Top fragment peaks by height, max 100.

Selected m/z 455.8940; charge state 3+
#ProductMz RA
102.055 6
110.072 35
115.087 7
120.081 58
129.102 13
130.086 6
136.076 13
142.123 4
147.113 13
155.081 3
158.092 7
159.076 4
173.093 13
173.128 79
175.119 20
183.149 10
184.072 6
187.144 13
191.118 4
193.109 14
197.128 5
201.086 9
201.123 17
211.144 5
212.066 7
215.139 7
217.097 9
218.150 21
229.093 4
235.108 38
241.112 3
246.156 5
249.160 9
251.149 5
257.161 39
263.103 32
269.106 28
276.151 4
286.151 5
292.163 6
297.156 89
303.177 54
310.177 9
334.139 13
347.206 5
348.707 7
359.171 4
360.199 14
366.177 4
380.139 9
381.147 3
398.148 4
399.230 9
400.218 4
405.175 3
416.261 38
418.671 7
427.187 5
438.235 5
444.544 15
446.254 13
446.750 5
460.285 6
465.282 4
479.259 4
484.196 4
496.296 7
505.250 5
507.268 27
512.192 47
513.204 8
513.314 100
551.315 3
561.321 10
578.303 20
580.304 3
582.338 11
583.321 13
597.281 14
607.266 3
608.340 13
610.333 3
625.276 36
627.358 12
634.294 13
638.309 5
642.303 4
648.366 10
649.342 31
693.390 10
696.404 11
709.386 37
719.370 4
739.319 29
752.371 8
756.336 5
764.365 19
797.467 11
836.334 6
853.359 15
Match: HMEGGLNNPLGAR - very high, 99%
Modified residues: none
Elemental formula: C56H92N20O18S
Precursor mass error: -1.3 ppm
Intensity explained: 36%
Protein match: L,D-TPase catalytic domain-containing protein (LMG27198_02180, A0A9W6GQM9)
Position in protein: 141-153
Stretches of unproven order: H1-M2
Matched peaks: E immonium (102.055); H immonium (110.072); y1-17 (158.092); y1 (175.119); a2 (241.112); y2 (246.156); y5^2 (257.161); b2 (269.106); y3-17 (286.151); y3 (303.177); b3-18 (380.139); b3 (398.148); y4 (416.261); b8-17^2 (418.671); b8^2 (427.187); a5 (484.196); b5 (512.192); y5 (513.314); a6 (597.281); b6-18 (607.266); y6-17 (610.333); b6 (625.276); y6 (627.358); b7 (739.319); b8-17 (836.334); b8 (853.359)
Apparently also in the isolation window: FDAAFGGAR (2+, m/z 456.22): b2 (263.103); b3 (334.139); y4 (360.199); b4 (405.175); y5 (507.268); y6 (578.303); y7 (649.342); y8 (764.365)

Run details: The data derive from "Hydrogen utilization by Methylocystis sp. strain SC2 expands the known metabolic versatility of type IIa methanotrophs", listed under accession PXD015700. Origin (species): Methylocystis hydrogenophila. The digesting enzyme was trypsin. Source instrument: Q Exactive.